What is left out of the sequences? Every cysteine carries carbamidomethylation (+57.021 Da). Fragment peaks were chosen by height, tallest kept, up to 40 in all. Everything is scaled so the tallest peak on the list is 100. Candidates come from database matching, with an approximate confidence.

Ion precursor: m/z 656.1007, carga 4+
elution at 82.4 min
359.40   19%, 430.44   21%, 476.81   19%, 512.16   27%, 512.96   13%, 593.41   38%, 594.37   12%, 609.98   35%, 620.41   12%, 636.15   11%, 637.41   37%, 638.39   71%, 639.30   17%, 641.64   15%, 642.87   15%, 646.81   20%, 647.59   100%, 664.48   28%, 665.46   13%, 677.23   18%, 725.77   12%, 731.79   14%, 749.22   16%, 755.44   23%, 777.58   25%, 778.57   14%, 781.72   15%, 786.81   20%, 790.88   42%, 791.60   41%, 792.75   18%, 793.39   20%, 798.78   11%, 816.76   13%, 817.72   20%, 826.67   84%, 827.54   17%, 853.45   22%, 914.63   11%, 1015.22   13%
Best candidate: EVAIKTNDVAGDGTTTATVLAYAIAR
Reliability: 0.90
Close rivals: n/a
Modifications: none
Formula: C113H189N31O40
Calculated mass: 2620.3708 Da
Mass error: +1.1 ppm
Cleavages seen: 9 of 25
Protein match: Chaperonin GroEL (groEL, P0C923)
Neutral mass: 2620.374 Da
Assignments: 826.67: y17++ | 790.88: y16++ | 593.41: y5 | 664.48: y6 | 777.58: y7 | 853.45: b8-H2O | 430.44: y4 | 817.72: y17-H2O++ | 359.40: y3 | 778.57: y7 13C | 665.46: y6 13C | 1015.22: b21++ | 594.37: y5 13C | 636.15: b13++ | 798.78: y24+++

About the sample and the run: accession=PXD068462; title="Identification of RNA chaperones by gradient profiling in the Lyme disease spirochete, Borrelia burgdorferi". Source species: Borreliella burgdorferi. Sample conditions: run type: fraction series; strain: B31-5A4; material: cell lysate; medium: BSK-II medium; extract: glycerol gradient 10-40% fraction; fraction: fraction 5. The peptides result from digestion with trypsin. Fragmentation by CID; spectra measured on LTQ Orbitrap Velos. The fragment scans are low resolution (about ±0.5 m/z).